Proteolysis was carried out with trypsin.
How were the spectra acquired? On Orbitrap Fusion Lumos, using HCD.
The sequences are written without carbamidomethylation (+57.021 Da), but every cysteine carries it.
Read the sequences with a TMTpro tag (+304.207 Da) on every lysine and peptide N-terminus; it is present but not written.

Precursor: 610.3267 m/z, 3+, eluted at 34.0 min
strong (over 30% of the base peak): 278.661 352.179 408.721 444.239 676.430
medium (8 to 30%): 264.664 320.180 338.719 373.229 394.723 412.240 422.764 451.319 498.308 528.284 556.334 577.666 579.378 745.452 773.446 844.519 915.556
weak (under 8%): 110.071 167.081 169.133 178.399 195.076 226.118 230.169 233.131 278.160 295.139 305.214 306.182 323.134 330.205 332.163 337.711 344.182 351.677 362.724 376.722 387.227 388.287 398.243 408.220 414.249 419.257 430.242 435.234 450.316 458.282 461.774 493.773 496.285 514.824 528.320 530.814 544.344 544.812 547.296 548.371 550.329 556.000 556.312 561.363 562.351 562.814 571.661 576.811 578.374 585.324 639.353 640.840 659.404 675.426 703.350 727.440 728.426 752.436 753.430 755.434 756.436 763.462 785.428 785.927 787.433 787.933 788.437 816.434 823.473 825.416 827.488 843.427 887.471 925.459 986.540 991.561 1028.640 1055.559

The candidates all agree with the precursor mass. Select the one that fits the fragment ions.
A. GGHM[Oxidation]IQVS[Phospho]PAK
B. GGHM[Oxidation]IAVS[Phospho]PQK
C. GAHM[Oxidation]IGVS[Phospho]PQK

Option B.

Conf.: 0.99
Fragment matches: 451.319 (y1), 579.378 (y2), 676.430 (y3), 338.719 (y3²⁺), 843.427 (y4), 419.257 (b2), 556.312 (b3), 278.661 (b3²⁺), 703.350 (b4), 352.179 (b4²⁺), 816.434 (b5), 408.721 (b5²⁺), 887.471 (b6), 444.239 (b6²⁺), 986.540 (b7), 493.773 (b7²⁺), 562.351 (y2-NH3), 659.404 (y3-NH3), 330.205 (y3-NH3²⁺), 745.452 (y4-H3PO4), 825.416 (y4-H2O), 373.229 (y4-H3PO4²⁺), 844.519 (y5-H3PO4), 422.764 (y5-H3PO4²⁺), 915.556 (y6-H3PO4), 458.282 (y6-H3PO4²⁺), 1028.640 (y7-H3PO4), 514.824 (y7-H3PO4²⁺), 639.353 (b4-CH4SO), 752.436 (b5-CH4SO), 823.473 (b6-CH4SO), 435.234 (b6-H2O²⁺), 1055.559 (b8-H3PO4), 528.284 (b8-H3PO4²⁺), 576.811 (b9-H3PO4²⁺), 640.840 (b10-H3PO4²⁺), 528.320 (a3), 788.437 (a5), 577.666 (precursor-H3PO4³⁺), 226.118 (int. PQ), 332.163 (int. M[Oxidation]IA), 110.071 (imm H), 305.214 (cleaved tag)